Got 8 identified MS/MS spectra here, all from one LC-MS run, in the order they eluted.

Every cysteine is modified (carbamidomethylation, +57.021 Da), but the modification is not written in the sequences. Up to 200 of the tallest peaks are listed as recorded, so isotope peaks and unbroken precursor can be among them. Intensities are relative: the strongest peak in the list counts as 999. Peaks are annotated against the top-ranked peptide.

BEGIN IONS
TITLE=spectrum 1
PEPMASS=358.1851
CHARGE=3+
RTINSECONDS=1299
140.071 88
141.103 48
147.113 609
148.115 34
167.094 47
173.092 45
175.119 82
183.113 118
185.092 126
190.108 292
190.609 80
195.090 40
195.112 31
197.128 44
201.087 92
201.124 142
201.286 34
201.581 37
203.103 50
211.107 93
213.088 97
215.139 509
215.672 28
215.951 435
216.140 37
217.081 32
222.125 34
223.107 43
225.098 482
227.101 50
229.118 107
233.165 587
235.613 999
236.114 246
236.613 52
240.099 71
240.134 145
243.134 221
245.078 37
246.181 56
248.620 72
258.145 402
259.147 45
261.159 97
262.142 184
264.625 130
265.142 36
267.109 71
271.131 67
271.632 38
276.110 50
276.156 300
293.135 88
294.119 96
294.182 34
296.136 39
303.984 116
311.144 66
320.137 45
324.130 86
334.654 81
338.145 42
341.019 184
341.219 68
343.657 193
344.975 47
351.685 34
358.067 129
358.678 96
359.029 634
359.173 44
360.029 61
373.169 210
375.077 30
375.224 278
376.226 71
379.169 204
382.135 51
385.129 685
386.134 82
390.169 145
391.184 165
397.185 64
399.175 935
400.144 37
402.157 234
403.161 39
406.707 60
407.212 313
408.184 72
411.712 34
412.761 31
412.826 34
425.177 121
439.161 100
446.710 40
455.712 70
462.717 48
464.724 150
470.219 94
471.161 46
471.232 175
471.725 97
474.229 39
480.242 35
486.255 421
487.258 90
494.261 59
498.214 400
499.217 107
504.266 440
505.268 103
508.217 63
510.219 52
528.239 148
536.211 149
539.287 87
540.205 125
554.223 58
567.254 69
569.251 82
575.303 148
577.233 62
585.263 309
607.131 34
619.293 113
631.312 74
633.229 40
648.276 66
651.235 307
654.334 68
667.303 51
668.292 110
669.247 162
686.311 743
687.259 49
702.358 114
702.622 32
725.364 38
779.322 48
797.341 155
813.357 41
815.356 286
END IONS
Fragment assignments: y1 147.113, y1 M+1 148.115, y3++ 183.113, a2 215.139, a2 M+1 216.140, b2 243.134, y2 294.182, y6++ 351.685, y7-H2O++ 406.707, y8-H2O++ 471.232, y4 494.261, y6 702.358
Possible peptides:
#1 IEQAHEAFK (prob. 90%)
Modifications: none
Calculated mass: 1071.5349 Da
Likely also present: SHCIAEVEK, charge 3, m/z 358.17; its peaks: b2 225.098, y2 276.156, y3 375.224, b3 385.129, b4 498.214, y4 504.266, b5 569.251, y5 575.303

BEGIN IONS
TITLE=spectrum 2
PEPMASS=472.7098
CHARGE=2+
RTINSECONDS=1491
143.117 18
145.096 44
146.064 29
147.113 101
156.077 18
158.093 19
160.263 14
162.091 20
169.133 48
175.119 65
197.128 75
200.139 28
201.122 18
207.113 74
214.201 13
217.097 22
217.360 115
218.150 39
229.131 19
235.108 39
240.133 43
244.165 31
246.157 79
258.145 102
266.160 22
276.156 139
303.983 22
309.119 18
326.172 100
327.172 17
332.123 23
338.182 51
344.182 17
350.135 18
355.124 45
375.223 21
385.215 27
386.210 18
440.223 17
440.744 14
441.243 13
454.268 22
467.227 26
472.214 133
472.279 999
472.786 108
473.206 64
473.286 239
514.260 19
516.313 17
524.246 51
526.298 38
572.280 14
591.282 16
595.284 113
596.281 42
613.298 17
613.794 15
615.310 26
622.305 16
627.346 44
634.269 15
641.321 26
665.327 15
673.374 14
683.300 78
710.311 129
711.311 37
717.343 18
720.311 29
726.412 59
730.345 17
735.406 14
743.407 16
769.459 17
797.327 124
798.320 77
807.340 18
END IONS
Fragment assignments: y1-NH3 158.093, y1 175.119, a2 207.113, b2-H2O 217.097, b2 235.108, b3-H2O 332.123, y2 338.182, b3 350.135, y3 467.227, y4 524.246, y5 595.284, y5 M+1 596.281, y6 710.311, y6 M+1 711.311
Possible peptides:
#1 FSDAGEYR (prob. 99%)
Modifications: none
Calculated mass: 943.4036 Da

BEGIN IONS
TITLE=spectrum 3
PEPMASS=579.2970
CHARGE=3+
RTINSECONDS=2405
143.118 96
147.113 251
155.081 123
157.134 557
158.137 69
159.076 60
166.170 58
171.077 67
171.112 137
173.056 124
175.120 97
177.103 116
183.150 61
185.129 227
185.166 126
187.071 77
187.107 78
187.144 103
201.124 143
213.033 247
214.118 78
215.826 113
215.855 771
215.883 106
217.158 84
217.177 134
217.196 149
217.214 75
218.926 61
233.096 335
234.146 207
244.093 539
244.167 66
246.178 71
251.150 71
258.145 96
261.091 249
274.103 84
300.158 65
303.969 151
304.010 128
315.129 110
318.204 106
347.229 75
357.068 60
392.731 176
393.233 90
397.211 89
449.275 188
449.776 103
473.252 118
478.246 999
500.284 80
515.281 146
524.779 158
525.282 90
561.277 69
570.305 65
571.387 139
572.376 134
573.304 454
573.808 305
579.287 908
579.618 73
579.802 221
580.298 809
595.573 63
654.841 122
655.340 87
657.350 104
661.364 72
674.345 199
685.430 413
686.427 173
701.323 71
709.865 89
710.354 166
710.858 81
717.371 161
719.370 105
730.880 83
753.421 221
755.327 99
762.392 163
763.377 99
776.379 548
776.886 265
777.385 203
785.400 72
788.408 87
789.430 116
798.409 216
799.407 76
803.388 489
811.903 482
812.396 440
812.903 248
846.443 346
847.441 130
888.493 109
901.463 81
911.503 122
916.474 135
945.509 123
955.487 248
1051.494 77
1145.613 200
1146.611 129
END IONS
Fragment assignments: y1 147.113, a2 157.134, a2 M+1 158.137, b2 185.129, y2 234.146, b3 300.158, internal ADQ 315.129, y3 347.229, y9++ 524.779, y9++ M+1 525.282, y10++ 573.304, y10++ M+1 573.808, y11++ 654.841, y11++ M+1 655.340, y6 661.364, y12-H2O++ 709.865, y12-NH3++ 710.354, y12-NH3++ M+1 710.858, y13++ 776.379, y13++ M+1 776.886, y13++ M+2 777.385, y7 798.409, y7 M+1 799.407, y14-NH3++ 803.388, y14++ 811.903, y8 911.503, y10 1145.613, y10 M+1 1146.611
Possible peptides:
#1 LADQYPHLHNAELSK (prob. 99%)
Modifications: none
Calculated mass: 1734.8689 Da

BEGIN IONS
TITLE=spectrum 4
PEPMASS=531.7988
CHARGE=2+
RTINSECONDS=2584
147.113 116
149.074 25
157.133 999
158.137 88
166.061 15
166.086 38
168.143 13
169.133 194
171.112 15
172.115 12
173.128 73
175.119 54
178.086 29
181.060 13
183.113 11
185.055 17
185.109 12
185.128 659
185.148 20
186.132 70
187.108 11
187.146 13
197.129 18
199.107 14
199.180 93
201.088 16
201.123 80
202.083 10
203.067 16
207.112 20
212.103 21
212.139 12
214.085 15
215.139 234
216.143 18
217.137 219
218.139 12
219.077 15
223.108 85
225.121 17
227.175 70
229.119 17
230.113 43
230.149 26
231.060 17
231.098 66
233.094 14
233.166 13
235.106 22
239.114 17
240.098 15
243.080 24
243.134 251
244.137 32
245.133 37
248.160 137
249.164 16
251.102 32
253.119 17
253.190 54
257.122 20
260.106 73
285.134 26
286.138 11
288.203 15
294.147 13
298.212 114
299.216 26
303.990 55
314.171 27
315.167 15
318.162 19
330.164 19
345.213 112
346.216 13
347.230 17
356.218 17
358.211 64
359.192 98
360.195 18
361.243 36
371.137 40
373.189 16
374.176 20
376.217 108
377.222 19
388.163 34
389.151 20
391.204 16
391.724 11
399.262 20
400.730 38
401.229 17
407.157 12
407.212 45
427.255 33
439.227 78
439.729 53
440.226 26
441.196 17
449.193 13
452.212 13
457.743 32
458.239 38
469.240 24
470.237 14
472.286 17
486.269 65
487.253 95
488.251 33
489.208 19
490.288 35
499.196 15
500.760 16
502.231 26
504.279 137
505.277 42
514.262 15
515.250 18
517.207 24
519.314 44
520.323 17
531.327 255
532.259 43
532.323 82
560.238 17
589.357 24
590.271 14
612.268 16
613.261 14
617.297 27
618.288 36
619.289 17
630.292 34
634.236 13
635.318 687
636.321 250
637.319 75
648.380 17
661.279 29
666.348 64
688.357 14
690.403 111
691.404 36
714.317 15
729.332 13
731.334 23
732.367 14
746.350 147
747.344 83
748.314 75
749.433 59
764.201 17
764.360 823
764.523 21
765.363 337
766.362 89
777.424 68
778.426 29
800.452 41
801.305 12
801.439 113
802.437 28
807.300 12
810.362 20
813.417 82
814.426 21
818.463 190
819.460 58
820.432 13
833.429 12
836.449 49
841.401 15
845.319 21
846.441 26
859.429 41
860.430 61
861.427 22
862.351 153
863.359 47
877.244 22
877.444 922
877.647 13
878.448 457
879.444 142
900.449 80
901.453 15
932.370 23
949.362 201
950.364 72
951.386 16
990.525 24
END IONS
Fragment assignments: y1 147.113, a2 217.137, a2 M+1 218.139, y2-H2O 230.149, b2 245.133, y2 248.160, y2 M+1 249.164, y3 361.243, b3 373.189, y7-H2O++ 400.730, y7-H2O++ M+1 401.229, y4 490.288, y5 589.357, y6 690.403, y6 M+1 691.404, y7-H2O 800.452, y7-NH3 801.439, y7-NH3 M+1 802.437, y7 818.463, y7 M+1 819.460
Possible peptides:
#1 IMQTVEITK (prob. 90%)
Modifications: none
Calculated mass: 1061.5791 Da
Likely also present: ALLEMQQTK, charge 2, m/z 531.29; its peaks: b2 185.128, b3 298.212, y3 376.217, b4 427.255, y4 504.279, y5 635.318, y6 764.360, y7 877.444, y8 990.525

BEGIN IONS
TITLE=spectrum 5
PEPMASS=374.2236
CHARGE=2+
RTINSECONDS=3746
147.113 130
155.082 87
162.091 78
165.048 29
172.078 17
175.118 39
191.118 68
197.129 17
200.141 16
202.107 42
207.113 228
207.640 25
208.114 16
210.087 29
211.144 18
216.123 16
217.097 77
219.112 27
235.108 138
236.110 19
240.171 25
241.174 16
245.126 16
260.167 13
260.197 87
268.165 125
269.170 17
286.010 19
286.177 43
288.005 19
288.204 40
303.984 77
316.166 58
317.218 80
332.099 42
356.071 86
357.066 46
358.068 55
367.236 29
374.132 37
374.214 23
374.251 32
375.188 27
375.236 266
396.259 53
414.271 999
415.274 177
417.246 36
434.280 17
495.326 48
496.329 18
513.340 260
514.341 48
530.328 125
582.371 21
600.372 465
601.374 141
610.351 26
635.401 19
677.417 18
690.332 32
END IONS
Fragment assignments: y1 147.113, internal PG 155.082, internal VP 197.129, a2 207.113, y4++ 207.640, a2 M+1 208.114, b2-H2O 217.097, b2 235.108, b2 M+1 236.110, y2 260.197, internal PGL 268.165, internal PGL M+1 269.170, b3-H2O 316.166, y3 317.218, internal VPGL 367.236, y4-H2O 396.259, y4 414.271, y4 M+1 415.274, y5 513.340, y5 M+1 514.341, y6 600.372, y6 M+1 601.374
Possible peptides:
#1 FSVPGLK (prob. 99%)
Modifications: none
Calculated mass: 746.4327 Da

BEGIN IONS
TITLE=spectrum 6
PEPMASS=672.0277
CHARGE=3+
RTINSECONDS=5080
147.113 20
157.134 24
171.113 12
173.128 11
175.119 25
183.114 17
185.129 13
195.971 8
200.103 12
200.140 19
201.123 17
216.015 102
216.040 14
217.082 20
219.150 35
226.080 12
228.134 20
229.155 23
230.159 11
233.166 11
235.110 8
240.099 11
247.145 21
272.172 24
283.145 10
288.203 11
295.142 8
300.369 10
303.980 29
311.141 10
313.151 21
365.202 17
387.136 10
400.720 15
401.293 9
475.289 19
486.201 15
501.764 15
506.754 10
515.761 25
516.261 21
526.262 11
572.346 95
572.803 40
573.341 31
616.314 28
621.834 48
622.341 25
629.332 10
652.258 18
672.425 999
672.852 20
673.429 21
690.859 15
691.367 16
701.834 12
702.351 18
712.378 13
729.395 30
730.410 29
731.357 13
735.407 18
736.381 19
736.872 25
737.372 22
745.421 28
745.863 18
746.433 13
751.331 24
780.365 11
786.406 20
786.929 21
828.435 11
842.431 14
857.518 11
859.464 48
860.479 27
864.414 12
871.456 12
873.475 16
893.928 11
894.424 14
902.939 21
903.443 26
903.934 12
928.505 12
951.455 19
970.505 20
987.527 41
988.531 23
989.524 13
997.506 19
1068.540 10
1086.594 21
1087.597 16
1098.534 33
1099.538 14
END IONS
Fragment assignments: y1 175.119, y2 288.203, b3-NH3 387.136, y3 401.293, b4-NH3 486.201, b5 616.314, b6-NH3 712.378, b6 729.395, y6 745.421, y7-NH3 842.431, y7 859.464, y8-NH3 970.505, y8 987.527, y8 M+1 988.531, y9 1086.594, y9 M+1 1087.597
Possible peptides:
#1 QM[Oxidation]QVLLAQVQNSEQLLR (prob. 99%)
Modifications: oxidation on M2
Calculated mass: 2013.0677 Da

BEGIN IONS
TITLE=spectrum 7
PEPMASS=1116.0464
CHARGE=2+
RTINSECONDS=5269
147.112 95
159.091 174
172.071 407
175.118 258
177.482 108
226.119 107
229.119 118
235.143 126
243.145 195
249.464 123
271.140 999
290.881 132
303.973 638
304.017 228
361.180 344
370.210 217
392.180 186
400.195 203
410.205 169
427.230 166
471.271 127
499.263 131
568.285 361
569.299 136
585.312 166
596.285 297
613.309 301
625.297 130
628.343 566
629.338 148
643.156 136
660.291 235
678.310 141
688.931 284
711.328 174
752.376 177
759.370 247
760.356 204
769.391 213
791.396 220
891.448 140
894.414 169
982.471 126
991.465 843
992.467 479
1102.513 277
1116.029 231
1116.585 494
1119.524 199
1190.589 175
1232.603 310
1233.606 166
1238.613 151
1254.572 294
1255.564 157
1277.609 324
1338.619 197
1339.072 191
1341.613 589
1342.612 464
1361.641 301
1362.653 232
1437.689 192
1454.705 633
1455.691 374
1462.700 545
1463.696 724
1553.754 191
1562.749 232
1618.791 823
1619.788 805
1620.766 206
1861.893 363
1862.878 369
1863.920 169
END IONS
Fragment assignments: imm(W) 159.091, b2 172.071, internal QP 226.119, a3 243.145, b3 271.140, b4 370.210, internal VGWG 400.195, b5-NH3 410.205, b5 427.230, a6 585.312, b6-NH3 596.285, b6 613.309, b8-NH3 752.376, b8 769.391, y8 894.414, b10-NH3 982.471, y9 991.465, y9 M+1 992.467, y10-NH3 1102.513, y10 1119.524, y11 1232.603, y11 M+1 1233.606, y12 1361.641, y12 M+1 1362.653, y13 1462.700, y13 M+1 1463.696, y15 1618.791, y15 M+1 1619.788, y17 1861.893
Possible peptides:
#1 GNVVGWGVTEIQPHGGAQYVY (prob. 98%)
Modifications: none
Calculated mass: 2230.0807 Da

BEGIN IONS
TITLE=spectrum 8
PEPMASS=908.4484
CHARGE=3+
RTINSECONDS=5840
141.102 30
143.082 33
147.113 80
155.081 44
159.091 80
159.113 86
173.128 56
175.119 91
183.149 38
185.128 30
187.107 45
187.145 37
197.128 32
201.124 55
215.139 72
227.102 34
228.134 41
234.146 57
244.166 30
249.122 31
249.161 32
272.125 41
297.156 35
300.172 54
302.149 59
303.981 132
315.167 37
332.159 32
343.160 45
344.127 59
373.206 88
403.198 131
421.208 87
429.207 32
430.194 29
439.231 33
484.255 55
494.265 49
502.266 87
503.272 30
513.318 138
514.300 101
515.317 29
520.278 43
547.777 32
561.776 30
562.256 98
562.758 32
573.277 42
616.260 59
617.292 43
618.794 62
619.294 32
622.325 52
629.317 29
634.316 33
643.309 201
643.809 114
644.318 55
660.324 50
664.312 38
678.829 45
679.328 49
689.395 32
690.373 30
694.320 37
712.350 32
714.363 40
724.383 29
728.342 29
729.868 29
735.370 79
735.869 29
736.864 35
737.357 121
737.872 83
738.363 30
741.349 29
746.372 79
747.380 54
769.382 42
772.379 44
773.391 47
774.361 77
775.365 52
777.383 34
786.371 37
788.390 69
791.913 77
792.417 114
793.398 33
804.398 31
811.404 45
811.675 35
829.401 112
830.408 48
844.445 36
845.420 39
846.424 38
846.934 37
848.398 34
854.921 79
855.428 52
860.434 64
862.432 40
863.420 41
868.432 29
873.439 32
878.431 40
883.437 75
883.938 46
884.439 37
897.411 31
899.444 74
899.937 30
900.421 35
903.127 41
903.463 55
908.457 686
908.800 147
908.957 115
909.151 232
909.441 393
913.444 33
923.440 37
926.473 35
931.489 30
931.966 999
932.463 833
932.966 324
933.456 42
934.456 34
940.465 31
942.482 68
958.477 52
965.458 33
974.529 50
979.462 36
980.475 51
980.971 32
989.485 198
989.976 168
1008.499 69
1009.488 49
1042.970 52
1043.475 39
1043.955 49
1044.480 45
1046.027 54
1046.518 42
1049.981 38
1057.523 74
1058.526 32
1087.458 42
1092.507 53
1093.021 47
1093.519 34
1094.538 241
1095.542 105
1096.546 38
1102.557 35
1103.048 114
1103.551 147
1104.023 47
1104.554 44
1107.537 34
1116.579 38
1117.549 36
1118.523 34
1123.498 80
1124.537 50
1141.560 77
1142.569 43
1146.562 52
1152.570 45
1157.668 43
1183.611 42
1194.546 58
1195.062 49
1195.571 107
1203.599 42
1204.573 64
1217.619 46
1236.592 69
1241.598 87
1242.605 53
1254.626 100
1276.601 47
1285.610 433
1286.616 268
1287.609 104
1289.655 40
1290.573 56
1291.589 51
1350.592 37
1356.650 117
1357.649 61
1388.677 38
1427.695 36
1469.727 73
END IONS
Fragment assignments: b2 143.082, y1 175.119, b3 272.125, internal PQA 297.156, a4 315.167, b4 343.160, internal PMD 344.127, b5 430.194, internal PQAAA 439.231, y4 514.300, b7 616.260, y11++ 643.309, y11++ M+1 643.809, y12++ 678.829, y12++ M+1 679.328, y13++ 735.370, y13++ M+1 735.869, y6 772.379, y14++ 791.913, y14++ M+1 792.417, y7-H2O 811.404, y7 829.401, y7 M+1 830.408, y16-NH3++ 862.432, y8 942.482, y20-NH3++ 1046.027, y9 1057.523, y9 M+1 1058.526, b13-H2O 1123.498, b14-H2O 1236.592, y11 1285.610, y11 M+1 1286.616, y11 M+2 1287.609, y12 1356.650, y12 M+1 1357.649, y13 1469.727
Possible peptides:
#1 AAEASGEPQAAASLLAPMDLGEEPLER (prob. 99%)
Modifications: none
Calculated mass: 2722.3120 Da
Likely also present: ATFTVNLDPGPLEQFPHSMEPQLR, charge 3, m/z 908.79; its peaks: b4 421.208, y4 513.318, b5 520.278, b6 634.316, y7 860.434, y9 1094.538

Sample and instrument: Sample organism: Bos taurus. Experimental condition: material: testes parenchyma. Digest: trypsin. The measurements used Q Exactive as the mass spectrometer and HCD for fragmentation.